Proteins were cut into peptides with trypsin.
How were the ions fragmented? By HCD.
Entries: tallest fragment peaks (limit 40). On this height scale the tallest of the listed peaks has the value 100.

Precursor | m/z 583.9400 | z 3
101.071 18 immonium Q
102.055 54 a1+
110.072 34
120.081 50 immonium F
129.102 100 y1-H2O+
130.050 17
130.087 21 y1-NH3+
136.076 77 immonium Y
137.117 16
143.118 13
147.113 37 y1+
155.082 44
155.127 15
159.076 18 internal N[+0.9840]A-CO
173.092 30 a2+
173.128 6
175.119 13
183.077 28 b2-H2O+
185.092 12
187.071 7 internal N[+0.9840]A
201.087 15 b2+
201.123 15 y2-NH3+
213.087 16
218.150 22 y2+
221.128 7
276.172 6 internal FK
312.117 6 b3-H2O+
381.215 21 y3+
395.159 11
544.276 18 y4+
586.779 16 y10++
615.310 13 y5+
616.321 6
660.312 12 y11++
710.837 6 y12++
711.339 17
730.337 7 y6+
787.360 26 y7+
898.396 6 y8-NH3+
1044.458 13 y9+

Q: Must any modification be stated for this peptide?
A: Yes. Reportable: deamidation on N10.

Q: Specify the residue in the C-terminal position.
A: Lysine (K)

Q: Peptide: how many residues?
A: A total of 15 residues.

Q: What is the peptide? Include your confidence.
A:
1) EAETFKEQGN[+0.9840]AYYAK - very strong